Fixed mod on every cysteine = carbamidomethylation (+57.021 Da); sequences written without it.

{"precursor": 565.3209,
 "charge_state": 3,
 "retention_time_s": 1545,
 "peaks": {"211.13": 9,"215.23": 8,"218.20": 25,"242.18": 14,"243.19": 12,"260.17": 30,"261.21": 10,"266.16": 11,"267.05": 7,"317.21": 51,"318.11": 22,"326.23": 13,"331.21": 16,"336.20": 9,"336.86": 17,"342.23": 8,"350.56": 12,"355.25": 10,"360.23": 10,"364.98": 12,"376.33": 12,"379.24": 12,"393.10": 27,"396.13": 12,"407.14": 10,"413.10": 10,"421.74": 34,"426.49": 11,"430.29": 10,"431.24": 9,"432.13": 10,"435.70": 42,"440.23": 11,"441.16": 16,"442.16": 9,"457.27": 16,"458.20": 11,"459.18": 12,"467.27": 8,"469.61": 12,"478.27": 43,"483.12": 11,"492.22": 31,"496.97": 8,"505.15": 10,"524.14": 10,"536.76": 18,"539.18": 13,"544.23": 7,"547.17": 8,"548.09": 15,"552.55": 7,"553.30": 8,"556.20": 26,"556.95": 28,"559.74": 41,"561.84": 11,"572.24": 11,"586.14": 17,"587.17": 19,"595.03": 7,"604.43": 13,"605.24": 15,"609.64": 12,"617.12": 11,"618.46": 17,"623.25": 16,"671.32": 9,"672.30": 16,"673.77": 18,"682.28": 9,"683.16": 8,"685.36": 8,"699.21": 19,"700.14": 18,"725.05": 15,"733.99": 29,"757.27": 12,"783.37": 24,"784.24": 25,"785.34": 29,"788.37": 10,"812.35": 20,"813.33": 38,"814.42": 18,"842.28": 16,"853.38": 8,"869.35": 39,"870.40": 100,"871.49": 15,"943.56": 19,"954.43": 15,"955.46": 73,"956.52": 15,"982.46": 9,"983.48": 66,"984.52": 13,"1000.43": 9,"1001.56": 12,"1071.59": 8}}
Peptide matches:
1. KVEEHKEELIQLAK (99%)
Elemental formula: C75H128N20O24 | Bonds covered: 9 of 13 | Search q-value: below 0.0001 | Protein: N-formyl-4-amino-5-aminomethyl-2-methylpyrimidine deformylase (ylmB, O31724) | Position in protein: 11-24 | Species: Bacillus subtilis | Measured neutral mass: 1692.941 Da | Residues the ladder does not order: E3-H5, A13-K14
Peak identities:
- prec-H2O 3+, 559.74
- y12 2+, 733.99
- y2, 218.20
- y13 2+, 783.37
- y8, 943.56
- b10 2+, 618.46
- y3, 331.21
- b5, 623.25
- b5-H2O or y10 2+, 605.24
- y4, 459.18
- b6 2+, 376.33
- y5, 572.24
- b9 2+, 561.84
- y9, 1071.59
- y6, 685.36

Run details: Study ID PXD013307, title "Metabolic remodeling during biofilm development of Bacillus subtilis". The sample analysed here came from Bacillus subtilis subsp. subtilis NCIB 3610 = ATCC 6051 = DSM 10. Experimental condition: strain: NCIB 3610; material: pellicle biofilm cells; time: 28 h. enzyme=trypsin. Fragmentation | HCD. The fragment scans are low resolution (about ±0.5 m/z).